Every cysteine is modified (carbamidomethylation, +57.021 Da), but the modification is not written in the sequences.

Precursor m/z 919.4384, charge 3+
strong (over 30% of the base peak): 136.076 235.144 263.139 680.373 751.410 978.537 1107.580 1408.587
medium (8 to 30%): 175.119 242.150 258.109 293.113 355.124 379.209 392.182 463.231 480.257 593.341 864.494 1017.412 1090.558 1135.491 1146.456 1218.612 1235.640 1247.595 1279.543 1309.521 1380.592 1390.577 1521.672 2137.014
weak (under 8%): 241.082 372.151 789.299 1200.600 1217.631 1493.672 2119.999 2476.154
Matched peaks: 175.119 y1 | 379.209 y3 | 480.257 y4 | 593.341 y5 | 680.373 y6 | 751.410 y7 | 864.494 y8 | 978.537 y9 | 1107.580 y10 | 1235.640 y11 | 2137.014 y19 | 1247.595 y22²⁺ | 263.139 b2 | 392.182 b3 | 1135.491 b9 | 1279.543 b11 | 1408.587 b12 | 1521.672 b13 | 463.231 y4-NH3 | 1090.558 y10-NH3 | 1217.631 y11-H2O | 1218.612 y11-NH3 | 2119.999 y19-NH3 | 2476.154 y22-H2O | 1390.577 b12-H2O | 235.144 a2 | 1380.592 a12 | 1493.672 a13 | 242.150 internal-IQ | 258.109 internal-QE | 293.113 internal-YE | 372.151 internal-QEN | 136.076 imm(Y)
Putative IDs: {"VYELDERDDGSEIQENLASITGFR": 0.99}
PTMs: none
Formula: C117H182N32O45
Calculated mass: 2755.2937 Da
Bonds covered: 16 of 23
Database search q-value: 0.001
Source protein: Glutaredoxin-2, mitochondrial (LOC118272111, A0A2H1WWC3)
Protein positions: 60-83
Taxon: Spodoptera frugiperda
Precursor neutral mass: 2755.293 Da

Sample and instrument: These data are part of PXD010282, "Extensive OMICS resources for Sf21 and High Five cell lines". Organisms in this study: Spodoptera frugiperda and Trichoplusia ni. Experimental condition: strain: Sf21; material: cells; extract: tryptic peptides, high pH reversed-phase prefractionated; method: MaxQuant Andromeda peak list, HCD FTMS. Proteins were cut into peptides with trypsin. Processing: isotope clusters collapsed and converted to charge 1; other peaks left as measured.